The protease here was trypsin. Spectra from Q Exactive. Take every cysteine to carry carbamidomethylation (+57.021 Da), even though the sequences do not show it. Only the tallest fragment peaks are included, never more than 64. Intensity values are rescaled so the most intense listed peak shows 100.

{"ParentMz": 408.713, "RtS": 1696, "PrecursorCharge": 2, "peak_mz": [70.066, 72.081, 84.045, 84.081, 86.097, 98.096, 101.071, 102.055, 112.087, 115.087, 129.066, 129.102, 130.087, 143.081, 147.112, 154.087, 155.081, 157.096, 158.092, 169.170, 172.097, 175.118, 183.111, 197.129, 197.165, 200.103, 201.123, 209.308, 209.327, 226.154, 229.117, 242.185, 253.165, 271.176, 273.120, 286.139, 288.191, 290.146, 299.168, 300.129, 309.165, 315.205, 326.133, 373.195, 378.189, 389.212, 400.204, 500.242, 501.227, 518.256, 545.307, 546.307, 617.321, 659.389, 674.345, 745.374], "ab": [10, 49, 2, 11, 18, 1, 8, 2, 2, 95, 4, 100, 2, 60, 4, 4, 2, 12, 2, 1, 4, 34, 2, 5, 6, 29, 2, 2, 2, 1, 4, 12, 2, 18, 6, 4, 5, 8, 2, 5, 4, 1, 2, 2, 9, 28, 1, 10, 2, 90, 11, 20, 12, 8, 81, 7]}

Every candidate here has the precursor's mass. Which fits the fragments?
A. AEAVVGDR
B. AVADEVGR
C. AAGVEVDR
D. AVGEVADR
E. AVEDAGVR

Final answer: C, AAGVEVDR. b and y ions with a match: 5 for A, 3 for B, 11 for C, 4 for D and 3 for E.

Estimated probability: 99%
Identified fragments:
imm(V): 72.081
imm(E-H2O): 84.045
int AG-CO: 101.071
imm(E): 102.055
imm(R-NH3): 112.087
a(2): 115.087
int AG: 129.066
int GV-CO: 129.102
b(2): 143.081
int GV: 157.096
y(1)-NH3: 158.092
y(1): 175.118
b(3): 200.103
int VE-CO: 201.123
int VE: 229.117
a(4): 271.176
y(2)-NH3: 273.120
int GVE: 286.139
y(2): 290.146
b(4): 299.168
y(5)++: 309.165
y(7)++: 373.195
y(3): 389.212
precursor-NH3++: 400.204
y(4)-H2O: 500.242
y(4)-NH3: 501.227
y(4): 518.256
y(5): 617.321
y(6): 674.345